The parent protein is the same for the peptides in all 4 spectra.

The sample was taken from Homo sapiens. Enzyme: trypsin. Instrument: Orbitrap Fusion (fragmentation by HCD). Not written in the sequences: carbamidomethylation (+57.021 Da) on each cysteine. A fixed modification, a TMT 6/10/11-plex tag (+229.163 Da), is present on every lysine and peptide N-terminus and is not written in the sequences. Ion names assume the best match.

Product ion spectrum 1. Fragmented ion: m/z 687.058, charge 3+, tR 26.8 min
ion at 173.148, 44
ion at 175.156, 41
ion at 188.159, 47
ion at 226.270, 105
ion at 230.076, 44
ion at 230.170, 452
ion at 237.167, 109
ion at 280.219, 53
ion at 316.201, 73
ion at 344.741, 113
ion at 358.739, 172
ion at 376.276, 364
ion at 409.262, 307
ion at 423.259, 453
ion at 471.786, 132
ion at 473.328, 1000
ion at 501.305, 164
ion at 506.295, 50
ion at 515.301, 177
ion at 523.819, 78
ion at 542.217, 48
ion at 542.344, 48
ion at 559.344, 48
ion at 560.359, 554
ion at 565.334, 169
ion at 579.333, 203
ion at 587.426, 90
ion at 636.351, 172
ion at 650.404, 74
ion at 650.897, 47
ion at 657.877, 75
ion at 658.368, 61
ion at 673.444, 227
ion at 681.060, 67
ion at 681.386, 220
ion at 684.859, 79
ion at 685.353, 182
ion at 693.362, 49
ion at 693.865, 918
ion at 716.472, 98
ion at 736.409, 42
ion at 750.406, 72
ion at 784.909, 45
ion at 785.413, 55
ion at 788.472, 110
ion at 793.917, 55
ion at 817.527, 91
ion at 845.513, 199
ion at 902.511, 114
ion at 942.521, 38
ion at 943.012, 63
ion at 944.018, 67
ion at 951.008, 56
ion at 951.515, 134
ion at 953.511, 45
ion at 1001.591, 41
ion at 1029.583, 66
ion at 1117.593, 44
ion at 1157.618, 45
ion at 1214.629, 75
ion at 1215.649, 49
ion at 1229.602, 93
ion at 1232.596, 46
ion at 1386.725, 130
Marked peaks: y1 at 376.276; y2 at 473.328; y2++ at 237.167; y3 at 560.359; y4 at 673.444; y5 at 788.472; y6 at 902.511; y8 at 1117.593; b1 at 587.426; b2 at 716.472; b2++ at 358.739; b3 at 845.513; b3++ at 423.259; b4++ at 471.786; b5++ at 515.301; b6++ at 579.333; b7++ at 636.351; b8 at 1386.725; b8++ at 693.865; b9++ at 750.406; b10++ at 793.917; y3-H2O at 542.344; b5-H2O++ at 506.295; b8-H2O++ at 684.859; b8-NH3++ at 685.353; b10-H2O++ at 784.909; b10-NH3++ at 785.413; precursor-H2O+++ at 681.060; precursor-NH3+++ at 681.386; internal ND at 230.076; internal PSQND at 542.217; intact tag at 230.170
Proposed sequence: KEEPSQNDISPK [0.99]

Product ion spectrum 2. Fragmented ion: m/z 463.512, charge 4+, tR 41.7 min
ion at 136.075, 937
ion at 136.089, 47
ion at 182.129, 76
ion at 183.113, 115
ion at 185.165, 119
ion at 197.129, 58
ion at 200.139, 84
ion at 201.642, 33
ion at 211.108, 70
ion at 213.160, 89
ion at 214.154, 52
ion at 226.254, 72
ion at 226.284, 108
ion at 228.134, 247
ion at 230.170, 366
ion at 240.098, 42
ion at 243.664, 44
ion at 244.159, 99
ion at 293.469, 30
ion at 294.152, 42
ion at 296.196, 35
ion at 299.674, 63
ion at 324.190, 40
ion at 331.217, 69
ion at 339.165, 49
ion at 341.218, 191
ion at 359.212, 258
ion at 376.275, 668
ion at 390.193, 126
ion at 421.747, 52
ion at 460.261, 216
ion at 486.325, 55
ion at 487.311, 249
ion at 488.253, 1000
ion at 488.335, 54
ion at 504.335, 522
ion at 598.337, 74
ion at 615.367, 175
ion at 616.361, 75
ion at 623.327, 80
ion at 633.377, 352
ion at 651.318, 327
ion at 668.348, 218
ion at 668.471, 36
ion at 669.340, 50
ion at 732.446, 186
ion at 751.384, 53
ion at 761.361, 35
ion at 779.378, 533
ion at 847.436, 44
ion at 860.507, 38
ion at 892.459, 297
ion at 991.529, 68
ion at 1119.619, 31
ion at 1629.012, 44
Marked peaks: y1 at 376.275; y2 at 504.335; y3 at 633.377; y4 at 732.446; y5 at 860.507; b1 at 359.212; b2 at 488.253; b3 at 651.318; b4 at 779.378; b5 at 892.459; b6 at 991.529; y2-H2O at 486.325; y2-NH3 at 487.311; y2-NH3++ at 244.159; y3-H2O at 615.367; y5-H2O++ at 421.747; b4-H2O at 761.361; a1 at 331.217; a2 at 460.261; a3 at 623.327; a4 at 751.384; internal LV-CO at 185.165; internal VQ-CO at 200.139; internal LV at 213.160; internal VQ at 228.134; internal QLV at 341.218; Y immonium at 136.075; intact tag at 230.170
Proposed sequence: EEYQLVQVEQK [0.99]

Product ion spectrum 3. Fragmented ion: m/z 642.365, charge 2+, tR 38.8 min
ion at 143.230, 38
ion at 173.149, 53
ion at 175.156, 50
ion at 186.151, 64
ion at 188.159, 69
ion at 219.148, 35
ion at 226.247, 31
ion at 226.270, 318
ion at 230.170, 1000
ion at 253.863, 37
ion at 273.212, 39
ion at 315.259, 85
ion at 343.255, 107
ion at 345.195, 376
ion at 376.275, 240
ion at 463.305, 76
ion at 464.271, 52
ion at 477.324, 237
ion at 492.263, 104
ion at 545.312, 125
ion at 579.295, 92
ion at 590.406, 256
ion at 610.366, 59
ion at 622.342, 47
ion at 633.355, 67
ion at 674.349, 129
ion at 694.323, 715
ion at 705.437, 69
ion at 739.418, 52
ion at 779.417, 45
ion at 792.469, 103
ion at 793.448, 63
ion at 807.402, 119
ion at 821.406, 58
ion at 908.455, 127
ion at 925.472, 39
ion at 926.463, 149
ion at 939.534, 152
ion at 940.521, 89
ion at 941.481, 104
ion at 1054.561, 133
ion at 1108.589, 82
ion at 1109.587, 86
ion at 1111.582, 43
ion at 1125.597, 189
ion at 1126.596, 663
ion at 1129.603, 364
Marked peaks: y1 at 376.275; y2 at 477.324; y3 at 590.406; y4 at 705.437; y5 at 792.469; y6 at 939.534; b1 at 345.195; b2 at 492.263; b3 at 579.295; b4 at 694.323; b5 at 807.402; b6 at 908.455; a2 at 464.271; a5 at 779.417; precursor-H2O++ at 633.355; intact tag at 230.170
Proposed sequence: DFSDITK [0.99]

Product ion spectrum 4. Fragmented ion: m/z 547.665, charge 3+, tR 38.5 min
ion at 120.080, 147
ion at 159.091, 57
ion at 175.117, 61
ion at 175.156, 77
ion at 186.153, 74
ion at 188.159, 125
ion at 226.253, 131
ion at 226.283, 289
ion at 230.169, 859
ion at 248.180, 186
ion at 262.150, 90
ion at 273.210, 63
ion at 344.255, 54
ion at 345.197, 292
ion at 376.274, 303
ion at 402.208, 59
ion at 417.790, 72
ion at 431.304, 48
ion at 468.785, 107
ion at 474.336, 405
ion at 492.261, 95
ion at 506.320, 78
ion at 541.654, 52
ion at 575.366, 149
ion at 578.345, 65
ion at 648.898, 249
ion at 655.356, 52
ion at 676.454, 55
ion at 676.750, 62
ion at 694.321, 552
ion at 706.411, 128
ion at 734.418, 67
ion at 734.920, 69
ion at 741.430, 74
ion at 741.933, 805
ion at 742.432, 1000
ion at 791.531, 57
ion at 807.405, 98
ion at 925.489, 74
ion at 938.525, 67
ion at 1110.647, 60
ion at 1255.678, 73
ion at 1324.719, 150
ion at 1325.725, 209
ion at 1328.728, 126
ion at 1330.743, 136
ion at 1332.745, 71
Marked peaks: y1 at 376.274; y3++ at 417.790; y4++ at 474.336; y6++ at 575.366; y7++ at 648.898; b1 at 345.197; b2 at 492.261; b4 at 694.321; b5 at 807.405; precursor-H2O+++ at 541.654; F immonium at 120.080; intact tag at 230.169
Proposed sequence: DFSDITKK [0.99]

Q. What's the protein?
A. Nucleolar RNA helicase 2 (DDX21, Q9NR30).

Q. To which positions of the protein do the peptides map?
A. KEEPSQNDISPK (80-91), DFSDITK (279-285), DFSDITKK (279-286), EEYQLVQVEQK (545-555).

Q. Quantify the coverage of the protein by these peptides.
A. The sequence coverage is 31 of 783 residues, equal to 4%.